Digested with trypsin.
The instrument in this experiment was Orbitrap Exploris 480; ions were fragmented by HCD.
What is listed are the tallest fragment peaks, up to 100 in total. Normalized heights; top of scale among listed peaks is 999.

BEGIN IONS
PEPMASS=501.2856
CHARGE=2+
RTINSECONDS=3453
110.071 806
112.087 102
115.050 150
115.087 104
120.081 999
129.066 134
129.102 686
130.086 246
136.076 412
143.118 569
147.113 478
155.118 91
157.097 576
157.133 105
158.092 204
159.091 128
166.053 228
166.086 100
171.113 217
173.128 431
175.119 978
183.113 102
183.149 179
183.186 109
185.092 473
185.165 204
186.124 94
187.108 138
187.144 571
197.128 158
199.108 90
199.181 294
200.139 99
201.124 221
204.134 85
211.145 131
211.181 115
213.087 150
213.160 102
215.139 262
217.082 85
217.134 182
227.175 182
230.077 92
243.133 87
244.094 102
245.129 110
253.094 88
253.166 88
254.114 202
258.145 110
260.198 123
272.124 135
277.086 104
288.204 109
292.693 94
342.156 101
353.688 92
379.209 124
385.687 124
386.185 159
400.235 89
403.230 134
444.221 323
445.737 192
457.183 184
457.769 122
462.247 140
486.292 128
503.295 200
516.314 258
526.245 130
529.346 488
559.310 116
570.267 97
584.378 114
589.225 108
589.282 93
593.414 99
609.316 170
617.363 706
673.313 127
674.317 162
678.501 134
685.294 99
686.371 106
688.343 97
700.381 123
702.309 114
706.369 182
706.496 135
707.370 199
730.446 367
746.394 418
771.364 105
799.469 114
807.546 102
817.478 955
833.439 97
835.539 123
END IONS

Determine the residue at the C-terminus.
Arginine [R].

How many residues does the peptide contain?
9 residues.

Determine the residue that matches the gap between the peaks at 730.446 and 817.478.
The interval measures 87.032 and matches serine (S), residue mass 87.032.

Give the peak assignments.
175.119 y1, 403.230 y3, 516.314 y4, 617.363 y5, 730.446 y6, 817.478 y7, 457.769 y8(2+), 185.092 b2, 272.124 b3, 158.092 y1-NH3, 799.469 y7-H2O, 400.235 y7-H2O(2+), 254.114 b3-H2O, 157.097 a2, 112.087 imm(R-NH3)

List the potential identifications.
{"SPSLTLLDR": "firm, 99%"}

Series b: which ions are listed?
b2 and b3.

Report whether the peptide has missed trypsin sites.
None present.

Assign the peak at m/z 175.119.
That's y1 at m/z 175.119, in other words the last residue (R), charge 1+.

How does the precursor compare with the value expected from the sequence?
theoretical_mz=501.2849; error=+1.3 ppm.